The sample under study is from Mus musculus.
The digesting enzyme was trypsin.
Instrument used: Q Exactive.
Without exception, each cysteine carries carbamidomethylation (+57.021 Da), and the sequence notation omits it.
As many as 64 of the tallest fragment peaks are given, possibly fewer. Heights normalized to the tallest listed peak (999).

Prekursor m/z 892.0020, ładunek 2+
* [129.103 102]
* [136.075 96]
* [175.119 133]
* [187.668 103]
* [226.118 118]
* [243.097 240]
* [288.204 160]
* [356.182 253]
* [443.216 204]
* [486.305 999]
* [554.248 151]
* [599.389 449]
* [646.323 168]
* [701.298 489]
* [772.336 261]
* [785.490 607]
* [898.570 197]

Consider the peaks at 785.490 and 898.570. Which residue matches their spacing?
Between the peaks lies a gap of 113.080, matching leucine or isoleucine (L/I), for which the residue mass is 113.084.

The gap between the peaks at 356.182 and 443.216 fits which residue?
Gap: 87.034 | Match: serine (S) | Residue mass: 87.032

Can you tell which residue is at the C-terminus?
R, that is, arginine.

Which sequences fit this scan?
[Acetyl]-AELSEEALLSVLPTIR
Conf.: 99%

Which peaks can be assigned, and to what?
ion	m/z
y1	175.119
y2	288.204
y4	486.305
y5	599.389
y7	785.490
y8	898.570
b2	243.097
b3	356.182
b4	443.216
b6	701.298
b7	772.336
b5-H2O	554.248

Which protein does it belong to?
Ubiquitin carboxyl-terminal hydrolase 5 (Usp5, P56399), residues 2 to 17.

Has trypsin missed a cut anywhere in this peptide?
None were missed.

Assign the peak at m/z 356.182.
Identity of m/z 356.182: b3 - the first 3 residues (AEL), charge 1+.

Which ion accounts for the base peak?
That's y4 at m/z 486.305, in other words the last 4 residues (PTIR), charge 1+.